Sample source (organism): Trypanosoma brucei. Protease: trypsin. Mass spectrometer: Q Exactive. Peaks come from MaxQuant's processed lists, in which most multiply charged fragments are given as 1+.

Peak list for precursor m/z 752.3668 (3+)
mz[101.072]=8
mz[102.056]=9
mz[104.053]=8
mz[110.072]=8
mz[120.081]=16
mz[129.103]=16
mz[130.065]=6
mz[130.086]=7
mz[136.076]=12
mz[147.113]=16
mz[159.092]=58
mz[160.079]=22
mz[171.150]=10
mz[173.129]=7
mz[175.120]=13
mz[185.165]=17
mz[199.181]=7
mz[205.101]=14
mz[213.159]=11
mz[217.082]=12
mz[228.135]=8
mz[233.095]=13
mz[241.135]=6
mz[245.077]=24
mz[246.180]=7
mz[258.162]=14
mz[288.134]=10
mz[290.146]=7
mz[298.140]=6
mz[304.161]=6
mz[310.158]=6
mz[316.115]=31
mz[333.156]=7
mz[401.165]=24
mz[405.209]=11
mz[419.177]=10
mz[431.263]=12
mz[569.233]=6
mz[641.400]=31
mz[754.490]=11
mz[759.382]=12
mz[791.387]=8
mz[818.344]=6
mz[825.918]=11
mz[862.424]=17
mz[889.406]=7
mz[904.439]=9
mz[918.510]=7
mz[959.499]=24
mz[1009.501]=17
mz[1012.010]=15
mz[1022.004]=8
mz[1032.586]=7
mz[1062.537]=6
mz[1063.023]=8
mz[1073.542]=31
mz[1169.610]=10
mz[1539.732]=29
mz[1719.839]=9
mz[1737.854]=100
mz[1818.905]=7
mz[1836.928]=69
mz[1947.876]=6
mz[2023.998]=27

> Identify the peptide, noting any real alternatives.
MTWVSGSHAEHYDLPLGQVK
Confidence: 99%

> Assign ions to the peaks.
m/z 101.072: Q immonium
m/z 102.056: E immonium
m/z 104.053: M immonium
m/z 110.072: H immonium
m/z 129.103: y1-H2O
m/z 130.086: y1-NH3
m/z 136.076: Y immonium
m/z 147.113: y1
m/z 159.092: W immonium
m/z 205.101: a2
m/z 228.135: internal QV
m/z 233.095: b2
m/z 246.180: y2
m/z 288.134: internal TW
m/z 401.165: b3-H2O
m/z 419.177: b3
m/z 431.263: y4
m/z 641.400: y6
m/z 754.490: y7
m/z 825.918: y15^2+
m/z 1012.010: y18^2+
m/z 1032.586: y9
m/z 1062.537: y19^2+
m/z 1719.839: y16-H2O
m/z 1737.854: y16
m/z 1818.905: y17-H2O
m/z 1836.928: y17

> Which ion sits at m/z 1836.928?
For m/z 1836.928, the assignment is y17: the last 17 residues (VSGSHAEHYDLPLGQVK), charge 1+.

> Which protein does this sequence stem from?
Pru domain-containing protein (Tb09.244.2850, Q38D00), residues 46 to 65.

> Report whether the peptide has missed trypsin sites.
Missed cleavages: none.

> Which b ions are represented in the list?
b2 and b3.